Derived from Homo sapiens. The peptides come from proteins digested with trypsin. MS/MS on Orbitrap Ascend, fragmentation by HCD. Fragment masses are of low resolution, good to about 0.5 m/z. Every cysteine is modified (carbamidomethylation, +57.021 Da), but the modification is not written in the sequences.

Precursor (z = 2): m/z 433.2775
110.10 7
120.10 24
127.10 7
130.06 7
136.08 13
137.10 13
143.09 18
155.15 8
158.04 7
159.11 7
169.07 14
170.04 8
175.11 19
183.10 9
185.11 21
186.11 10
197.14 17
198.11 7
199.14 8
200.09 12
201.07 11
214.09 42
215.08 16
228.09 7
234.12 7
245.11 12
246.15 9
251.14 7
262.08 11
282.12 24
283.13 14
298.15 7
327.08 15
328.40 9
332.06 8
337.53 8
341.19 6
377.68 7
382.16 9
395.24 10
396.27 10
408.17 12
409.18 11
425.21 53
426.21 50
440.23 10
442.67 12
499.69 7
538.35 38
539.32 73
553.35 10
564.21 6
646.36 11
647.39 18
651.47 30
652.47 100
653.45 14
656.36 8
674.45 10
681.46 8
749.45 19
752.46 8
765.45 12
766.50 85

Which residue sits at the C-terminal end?
R, that is, arginine.

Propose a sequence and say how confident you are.
LAQILAAR(+10.01)
Reliability: 98%

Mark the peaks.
[(185.11, "y1 or b2"), (327.08, "y3"), (341.19, "y6(2+)"), (408.17, "b4-H2O"), (425.21, "prec-NH3(2+)"), (440.23, "y4"), (539.32, "b5"), (553.35, "y5"), (752.46, "y7")]

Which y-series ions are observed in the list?
y3, y4, y5, y6 and y7.